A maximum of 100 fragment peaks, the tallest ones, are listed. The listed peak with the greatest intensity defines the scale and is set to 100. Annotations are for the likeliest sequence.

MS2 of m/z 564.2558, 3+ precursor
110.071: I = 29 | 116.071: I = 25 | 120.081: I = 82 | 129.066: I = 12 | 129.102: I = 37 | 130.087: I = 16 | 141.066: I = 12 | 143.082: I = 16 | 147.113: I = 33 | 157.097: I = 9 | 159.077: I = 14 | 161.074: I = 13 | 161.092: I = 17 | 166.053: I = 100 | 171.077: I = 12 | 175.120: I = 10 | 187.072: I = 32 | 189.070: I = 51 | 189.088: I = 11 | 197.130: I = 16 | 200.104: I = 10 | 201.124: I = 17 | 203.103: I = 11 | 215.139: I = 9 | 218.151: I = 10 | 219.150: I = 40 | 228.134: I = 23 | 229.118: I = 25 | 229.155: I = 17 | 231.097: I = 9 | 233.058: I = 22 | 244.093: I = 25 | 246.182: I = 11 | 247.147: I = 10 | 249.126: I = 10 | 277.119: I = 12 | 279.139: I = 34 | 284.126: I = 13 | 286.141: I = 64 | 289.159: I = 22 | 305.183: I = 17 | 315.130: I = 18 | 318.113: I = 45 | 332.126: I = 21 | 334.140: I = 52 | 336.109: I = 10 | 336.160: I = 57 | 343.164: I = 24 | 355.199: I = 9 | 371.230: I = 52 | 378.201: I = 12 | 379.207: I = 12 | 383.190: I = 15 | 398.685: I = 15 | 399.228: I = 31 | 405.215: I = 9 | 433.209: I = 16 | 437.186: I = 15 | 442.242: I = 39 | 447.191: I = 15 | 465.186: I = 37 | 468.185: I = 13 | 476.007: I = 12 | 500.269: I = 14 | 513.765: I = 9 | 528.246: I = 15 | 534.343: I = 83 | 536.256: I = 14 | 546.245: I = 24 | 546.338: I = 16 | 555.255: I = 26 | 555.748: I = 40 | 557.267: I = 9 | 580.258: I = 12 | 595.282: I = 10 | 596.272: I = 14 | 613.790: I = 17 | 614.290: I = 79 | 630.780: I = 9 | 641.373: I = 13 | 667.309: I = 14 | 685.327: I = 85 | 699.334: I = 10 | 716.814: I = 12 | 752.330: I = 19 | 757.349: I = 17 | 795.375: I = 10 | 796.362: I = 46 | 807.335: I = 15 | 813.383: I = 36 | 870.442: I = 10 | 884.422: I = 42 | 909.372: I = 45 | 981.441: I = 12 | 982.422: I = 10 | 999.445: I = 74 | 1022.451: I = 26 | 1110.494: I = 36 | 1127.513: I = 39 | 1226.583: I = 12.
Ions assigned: 110.07 imm H; 120.08 imm F; 129.07 int. AG; 129.10 y1-H2O; 130.09 y1-NH3; 141.07 int. SA-H2O; 147.11 y1; 159.08 int. SA; 161.07 a2; 187.07 int. GE; 189.07 b2; 200.10 int. AQ; 201.12 y2-NH3; 218.15 y2; 219.15 int. FV-CO; 228.13 int. VQ; 244.09 int. QD; 247.15 int. FV; 249.13 int. EF-CO; 277.12 int. EF; 279.14 y5^2; 305.18 y3; 315.13 int. QDA; 318.11 b3; 334.14 int. GEF; 343.16 y7^2; 398.69 y8-NH3^2; 433.21 int. GEFV; 437.19 a4; 442.24 y4; 465.19 b4; 546.25 b5-H2O; 555.26 y11-H2O^2; 555.75 y11-NH3^2; 557.27 y5; 596.27 y6-H2O; 613.79 y12^2; 614.29 y6; 667.31 y7-H2O; 685.33 y7; 795.38 y8-H2O; 796.36 y8-NH3; 807.34 b7; 813.38 y8; 884.42 y9; 981.44 y10-H2O; 982.42 y10-NH3; 999.45 y10; 1110.49 y11-NH3; 1127.51 y11; 1226.58 y12
Peptide candidates:
- MGEFVQDAQAGDHSAK [0.99]
PTMs: none | Mass error: +2.3 ppm | Backbone bonds with an ion: 14 of 15 | From protein: carbonyl reductase (NADPH) (cbr1l, A0A8N7UZW2) | Position in protein: 172-187 | Specificity: one end was not made by the enzyme | Order not shown by the fragments: M1-G2

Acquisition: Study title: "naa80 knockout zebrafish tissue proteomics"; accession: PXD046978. The analysed material came from Danio rerio. The sample: material: gut; genotype: wild type. The digesting enzyme was trypsin. The instrument in this experiment was Orbitrap Exploris 480; ions were fragmented by HCD.